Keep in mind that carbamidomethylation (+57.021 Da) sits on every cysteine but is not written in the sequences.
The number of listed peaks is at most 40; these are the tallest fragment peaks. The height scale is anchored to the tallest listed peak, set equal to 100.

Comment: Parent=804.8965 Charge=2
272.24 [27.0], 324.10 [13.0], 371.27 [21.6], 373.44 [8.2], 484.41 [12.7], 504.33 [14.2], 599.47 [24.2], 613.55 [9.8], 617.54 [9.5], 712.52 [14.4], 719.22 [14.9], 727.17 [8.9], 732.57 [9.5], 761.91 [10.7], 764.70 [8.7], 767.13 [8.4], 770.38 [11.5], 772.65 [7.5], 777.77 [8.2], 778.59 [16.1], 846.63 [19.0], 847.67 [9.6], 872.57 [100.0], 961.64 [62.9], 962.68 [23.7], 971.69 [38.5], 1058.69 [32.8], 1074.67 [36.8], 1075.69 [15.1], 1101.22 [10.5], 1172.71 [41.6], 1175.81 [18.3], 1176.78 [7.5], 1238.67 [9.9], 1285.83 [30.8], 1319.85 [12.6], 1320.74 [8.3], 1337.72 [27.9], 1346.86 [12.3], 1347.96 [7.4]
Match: YCINSVCLDLVPR (prob. 99%)
Elemental formula: C69H113N19O21S2
Monoisotopic mass: 1607.7800 Da
Precursor mass error: -1.0 ppm
Bonds covered: 10 of 12
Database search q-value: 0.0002
Residues whose order the peaks leave open: Y1-C2, P12-R13
Explained peaks: 272.24 (y_2); 324.10 (b_2); 371.27 (y_3); 484.41 (y_4); 599.47 (y_5); 712.52 (y_6); 872.57 (y_7); 971.69 (y_8); 1058.69 (y_9); 1172.71 (y_10); 1238.67 (b_10); 1285.83 (y_11); 1337.72 (b_11)

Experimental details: Protease: trypsin. Fragment masses are of low resolution, good to about 0.5 m/z.